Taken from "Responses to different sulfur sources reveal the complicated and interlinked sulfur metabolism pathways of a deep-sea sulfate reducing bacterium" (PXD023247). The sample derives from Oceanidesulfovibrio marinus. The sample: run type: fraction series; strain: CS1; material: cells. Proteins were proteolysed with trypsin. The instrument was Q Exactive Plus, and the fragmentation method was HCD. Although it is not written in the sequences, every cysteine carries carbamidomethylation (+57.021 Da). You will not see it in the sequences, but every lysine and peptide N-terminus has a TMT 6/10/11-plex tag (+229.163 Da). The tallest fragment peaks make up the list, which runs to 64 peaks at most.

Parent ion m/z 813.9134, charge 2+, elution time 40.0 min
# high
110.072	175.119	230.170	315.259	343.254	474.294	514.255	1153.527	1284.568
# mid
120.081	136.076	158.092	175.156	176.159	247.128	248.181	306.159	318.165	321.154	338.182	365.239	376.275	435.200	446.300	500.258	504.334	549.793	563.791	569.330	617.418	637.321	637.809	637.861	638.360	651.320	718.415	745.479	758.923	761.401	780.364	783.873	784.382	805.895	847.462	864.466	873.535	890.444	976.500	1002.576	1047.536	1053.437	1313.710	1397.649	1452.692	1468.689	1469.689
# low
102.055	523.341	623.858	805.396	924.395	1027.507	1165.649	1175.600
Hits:
  IMPFEEAQNYR (near certain)
PTMs: only the fixed ones
Elemental formula: C70[13C]4H112N17[15N]O21S
Precursor error: +2.9 ppm
Share of listed intensity explained: 57%
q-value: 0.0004
Precursor neutral mass: 1625.812 Da
Specificity: one end was not made by the enzyme
Residues whose order the peaks leave open: P3-F4
Assignments:
  230.17 intact tag
  343.25 b1
  474.29 b2
  1153.53 y9
  315.26 a1
  175.12 y1
  1284.57 y10
  651.32 y5
  976.50 b6
  435.20 y3-NH3
  446.30 a2
  847.46 b5
  136.08 Y immonium
  780.36 y6
  321.15 y2-NH3
  120.08 F immonium
  805.90 precursor-NH3++ isotope
  158.09 y1-NH3
  1047.54 b7
  718.42 b4
  338.18 y2
  1452.69 b10
  805.40 precursor-NH3++
  1175.60 b8
  102.06 E immonium